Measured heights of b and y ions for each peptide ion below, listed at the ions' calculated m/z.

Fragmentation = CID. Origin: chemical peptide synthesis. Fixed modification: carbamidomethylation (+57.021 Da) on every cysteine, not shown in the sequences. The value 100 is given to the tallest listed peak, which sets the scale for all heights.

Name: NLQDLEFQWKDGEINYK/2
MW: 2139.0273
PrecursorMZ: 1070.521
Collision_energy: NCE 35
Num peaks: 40
310.176 4 y2
356.193 5 b3
424.219 25 y3
471.220 9 b4
483.748 1 y8 2+
537.303 25 y4
584.304 7 b5
666.346 4 y5
709.341 1 b11 2+
713.346 13 b6
714.351 9 y11 2+
723.367 69 y6
778.873 4 y12 2+
802.373 4 b13 2+
835.415 36 y13 2+
838.394 58 y7
858.915 2 b14 2+
860.415 14 b7
892.928 23 y14 2+
915.936 5 b15 2+
956.957 34 y15 2+
966.489 58 y8
988.473 24 b8
997.468 23 b16 2+
1013.499 21 y16 2+
1152.568 85 y9
1174.553 23 b9
1280.627 29 y10
1302.648 5 b10
1417.675 60 b11
1427.695 100 y11
1474.696 5 b12
1556.738 49 y12
1603.739 27 b13
1669.822 20 y13
1716.823 19 b14
1784.849 21 y14
1830.866 15 b15
1912.908 2 y15
1993.929 3 b16

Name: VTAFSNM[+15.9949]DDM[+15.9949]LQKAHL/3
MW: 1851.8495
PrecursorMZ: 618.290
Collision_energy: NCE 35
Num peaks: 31
201.123 3 b2
269.161 1 y2
272.160 1 b3
298.679 1 y5 2+
340.198 1 y3
355.221 1 y6 2+
419.229 1 b4
428.739 1 y7 2+
468.293 1 y4
486.253 2 y8 2+
506.261 1 b5
543.766 1 y9 2+
596.352 1 y5
617.284 1 y10 2+
620.304 1 b6
674.305 5 y11 2+
709.436 1 y6
717.821 27 y12 2+
757.337 1 b13 2+
767.339 1 b7
791.355 31 y13 2+
826.874 100 y14 2+
856.471 1 y7
861.385 1 b15 2+
877.398 18 y15 2+
882.366 7 b8
971.498 1 y8
997.393 1 b9
1086.525 1 y9
1144.429 1 b10
1385.571 1 b12

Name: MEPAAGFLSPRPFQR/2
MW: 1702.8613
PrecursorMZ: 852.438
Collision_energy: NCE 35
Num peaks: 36
261.090 1 b2
303.178 1 y2
358.143 1 b3
429.180 1 b4
444.246 3 y7 2+
450.246 1 y3
500.217 1 b5
500.788 1 y8 2+
547.299 11 y4
557.239 3 b6
574.322 1 y9 2+
579.292 1 b11 2+
602.833 2 y10 2+
638.352 2 y11 2+
673.870 1 y12 2+
701.353 1 b13 2+
703.400 1 y5
704.307 3 b7
722.396 100 y13 2+
765.382 1 b14 2+
786.918 1 y14 2+
800.453 3 y6
817.391 2 b8
887.485 2 y7
904.423 1 b9
1000.569 1 y8
1001.476 1 b10
1147.637 1 y9
1157.577 6 b11
1204.659 1 y10
1254.630 1 b12
1275.696 1 y11
1346.733 1 y12
1401.698 1 b13
1443.786 1 y13
1529.757 5 b14

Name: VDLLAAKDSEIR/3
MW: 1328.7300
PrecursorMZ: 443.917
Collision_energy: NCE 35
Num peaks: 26
144.605 1 y2 2+
175.119 10 y1
209.126 1 y3 2+
215.103 100 b2
252.642 2 y4 2+
288.203 92 y2
310.156 4 y5 2+
328.187 74 b3
374.203 49 y6 2+
413.737 32 b8 2+
417.246 11 y3
441.271 1 b4
504.278 33 y4
512.308 15 b5
558.325 15 y10 2+
578.316 3 b11 2+
583.345 8 b6
619.305 77 y5
711.440 2 b7
747.400 12 y6
818.437 3 y7
826.467 2 b8
889.474 3 y8
913.499 1 b9
1002.558 1 y9
1042.542 1 b10

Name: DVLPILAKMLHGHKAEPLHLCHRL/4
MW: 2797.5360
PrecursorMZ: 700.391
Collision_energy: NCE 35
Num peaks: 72
195.769 1 y4 3+
213.135 1 y3 2+
215.103 3 b2
233.464 1 y5 3+
279.150 1 y6 3+
288.203 1 y2
293.150 1 y4 2+
328.187 2 b3
349.692 1 y5 2+
392.210 1 y9 3+
411.246 1 b11 3+
415.889 1 y10 3+
418.221 3 y6 2+
425.239 2 b4
425.262 2 y3
430.253 1 b12 3+
475.939 1 b13 3+
491.294 1 b9 2+
504.273 1 y12 3+
523.281 9 y13 3+
523.290 9 y8 2+
538.324 1 b5
542.317 1 b15 3+
547.836 1 b10 2+
568.967 3 y14 3+
585.293 5 y4
585.331 5 b16 3+
616.365 1 b11 2+
623.330 2 y10 2+
644.876 1 b12 2+
650.342 3 y16 3+
651.408 1 b6
655.377 1 b18 3+
687.377 3 y11 2+
693.040 3 y17 3+
716.719 12 y18 3+
722.445 1 b7
738.758 2 b20 3+
754.414 20 y19 3+
755.907 5 y12 2+
777.453 2 b14 2+
784.417 4 y13 2+
812.971 1 b15 2+
824.459 100 y21 3+
835.436 1 y6
837.787 1 b22 3+
850.540 1 b8
852.947 3 y14 2+
862.154 14 y22 3+
877.493 3 b16 2+
889.821 1 b23 3+
895.177 1 y23 3+
909.489 1 y15 2+
948.520 1 y7
975.009 4 y16 2+
981.580 1 b9
982.561 2 b18 2+
1039.057 1 y17 2+
1045.572 2 y8
1051.091 1 b19 2+
1074.575 1 y18 2+
1094.664 1 b10
1107.633 1 b20 2+
1131.117 1 y19 2+
1174.615 1 y9
1231.723 1 b11
1236.186 1 y21 2+
1245.652 1 y10
1288.745 1 b12
1292.728 1 y22 2+
1373.747 1 y11
1425.803 1 b13

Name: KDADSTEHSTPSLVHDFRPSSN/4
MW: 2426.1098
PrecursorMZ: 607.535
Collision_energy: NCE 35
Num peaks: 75
215.600 1 b4 2+
220.093 1 y2
244.129 7 b2
259.116 1 b5 2+
295.463 2 b8 3+
307.125 1 y3
315.166 2 b3
320.483 1 y8 3+
324.474 1 b9 3+
354.177 1 y6 2+
358.156 2 b10 3+
374.161 2 b7 2+
390.507 2 b11 3+
391.200 2 y10 3+
404.178 12 y4
419.518 9 b12 3+
420.211 8 y11 3+
430.193 19 b4
442.691 21 b8 2+
452.562 4 y12 3+
457.213 2 b13 3+
480.220 80 y8 2+
486.207 16 b9 2+
486.244 16 y13 3+
490.235 4 b14 3+
515.255 7 y14 3+
517.225 4 b5
529.754 25 y9 2+
535.922 29 b15 3+
536.731 23 b10 2+
560.279 10 y5
574.264 52 b16 3+
585.257 15 b11 2+
586.296 22 y10 2+
618.273 6 b6
623.287 5 b17 3+
628.773 12 b12 2+
629.812 11 y11 2+
666.649 96 y18 3+
675.320 13 b18 3+
678.339 75 y12 2+
685.315 41 b13 2+
704.991 10 y19 3+
707.347 64 y6
707.671 64 b19 3+
728.670 85 y20 3+
728.863 85 y13 2+
734.849 63 b14 2+
747.316 29 b7
765.693 30 b21 3+
772.379 100 y14 2+
803.379 2 b15 2+
822.374 84 y7
840.908 14 y15 2+
884.374 3 b8
905.429 4 y16 2+
934.427 1 b17 2+
955.953 2 y17 2+
959.433 39 y8
971.406 2 b9
999.469 5 y18 2+
1012.477 1 b18 2+
1056.983 3 y19 2+
1058.501 6 y9
1072.454 2 b10
1092.501 1 y20 2+
1169.507 1 b11
1171.585 1 y10
1256.539 1 b12
1258.617 1 y11
1355.670 1 y12
1369.623 1 b13
1456.718 1 y13
1468.691 1 b14
1543.750 1 y14

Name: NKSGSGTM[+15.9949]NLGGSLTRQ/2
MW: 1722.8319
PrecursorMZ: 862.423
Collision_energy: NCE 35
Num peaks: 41
243.145 2 b2
303.178 7 y2
330.177 8 b3
387.199 6 b4
390.171 1 b8 2+
404.225 15 y3
416.238 1 y8 2+
473.259 1 y9 2+
474.231 6 b5
517.309 12 y4
531.252 3 b6
532.245 2 b11 2+
597.301 2 y11 2+
604.272 13 b13 2+
604.341 13 y5
625.812 4 y12 2+
632.300 5 b7
661.363 30 y6
669.328 1 y13 2+
697.838 4 y14 2+
711.338 3 b15 2+
718.384 100 y7
741.354 8 y15 2+
779.335 14 b8
789.389 51 b16 2+
805.402 35 y16 2+
893.378 9 b9
945.511 31 y9
1006.462 25 b10
1063.484 9 b11
1092.547 17 y10
1120.505 3 b12
1193.594 11 y11
1207.537 7 b13
1250.616 28 y12
1320.621 12 b14
1337.648 14 y13
1394.669 47 y14
1421.669 5 b15
1481.701 81 y15
1577.770 3 b16

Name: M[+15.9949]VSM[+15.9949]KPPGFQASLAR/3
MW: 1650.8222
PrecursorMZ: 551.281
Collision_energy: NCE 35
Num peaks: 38
175.119 1 y1
223.640 1 y4 2+
246.156 1 y2
247.111 7 b2
259.158 1 y5 2+
305.140 1 b5 2+
323.188 1 y6 2+
334.143 1 b3
353.667 1 b6 2+
359.240 1 y3
396.722 1 y7 2+
402.193 1 b7 2+
430.704 1 b8 2+
446.272 7 y4
473.759 1 y9 2+
481.179 2 b4
504.238 5 b9 2+
517.309 12 y5
568.267 4 b10 2+
586.333 4 y11 2+
603.786 4 b11 2+
609.273 1 b5
645.368 6 y6
647.302 1 b12 2+
659.850 6 y12 2+
703.844 100 b13 2+
706.326 1 b6
739.363 1 b14 2+
752.901 5 y14 2+
792.436 1 y7
803.379 1 b7
849.458 1 y8
860.400 1 b8
946.510 1 y9
1007.469 1 b9
1043.563 4 y10
1135.527 1 b10
1171.658 1 y11

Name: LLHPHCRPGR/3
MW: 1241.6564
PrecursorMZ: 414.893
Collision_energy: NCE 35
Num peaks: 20
175.119 12 y1
227.175 8 b2
231.147 1 b4 2+
232.140 1 y2
243.151 1 y4 2+
323.166 3 y5 2+
329.193 6 y3
364.234 31 b3
379.692 5 b6 2+
391.696 8 y6 2+
440.222 100 y7 2+
457.743 1 b7 2+
461.287 1 b4
485.294 3 y4
508.751 60 y8 2+
534.780 12 b9 2+
565.293 21 y9 2+
598.346 2 b5
645.325 1 y5
782.384 1 y6

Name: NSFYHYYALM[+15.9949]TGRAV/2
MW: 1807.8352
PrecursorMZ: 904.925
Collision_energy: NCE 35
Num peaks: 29
345.224 3 y3
349.151 26 b3
382.210 1 y7 2+
402.246 13 y4
488.203 5 b7 2+
503.294 26 y5
512.214 3 b4
649.273 93 b5
649.322 93 y11 2+
650.329 51 y6
704.306 1 b11 2+
763.413 32 y7
804.387 30 y13 2+
810.867 71 b13 2+
812.336 84 b6
834.450 63 y8
846.385 57 b14 2+
847.903 29 y14 2+
975.400 29 b7
997.514 97 y9
1046.437 29 b8
1159.521 24 b9
1160.577 100 y10
1297.636 58 y11
1306.556 9 b10
1407.604 2 b11
1460.699 16 y12
1464.625 1 b12
1607.767 2 y13

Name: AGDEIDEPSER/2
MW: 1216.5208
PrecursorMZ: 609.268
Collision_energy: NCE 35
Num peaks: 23
175.119 1 y1
244.093 8 b3
304.162 1 y2
309.148 1 y5 2+
366.662 1 y6 2+
373.135 14 b4
391.194 2 y3
423.204 1 y7 2+
486.219 27 b5
488.246 79 y4
545.238 4 y9 2+
573.749 3 y10 2+
601.246 16 b6
617.289 24 y5
730.289 29 b7
732.316 100 y6
827.342 2 b8
845.400 30 y7
914.374 1 b9
974.443 4 y8
1043.416 3 b10
1089.469 1 y9
1146.491 1 y10

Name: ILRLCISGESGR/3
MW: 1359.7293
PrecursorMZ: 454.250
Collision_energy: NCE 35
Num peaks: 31
160.090 1 y3 2+
175.119 2 y1
192.142 1 b3 2+
224.611 1 y4 2+
227.175 3 b2
232.140 4 y2
248.684 1 b4 2+
253.122 2 y5 2+
296.638 12 y6 2+
319.172 10 y3
328.699 13 b5 2+
353.180 2 y7 2+
383.277 4 b3
385.241 26 b6 2+
428.757 27 b7 2+
433.195 5 y8 2+
448.215 100 y4
457.268 1 b8 2+
489.737 2 y9 2+
496.361 3 b4
505.237 33 y5
521.789 5 b9 2+
565.305 4 b10 2+
567.788 14 y10 2+
592.269 37 y6
624.330 10 y11 2+
656.391 14 b5
705.353 4 y7
769.475 11 b6
856.507 2 b7
913.529 1 b8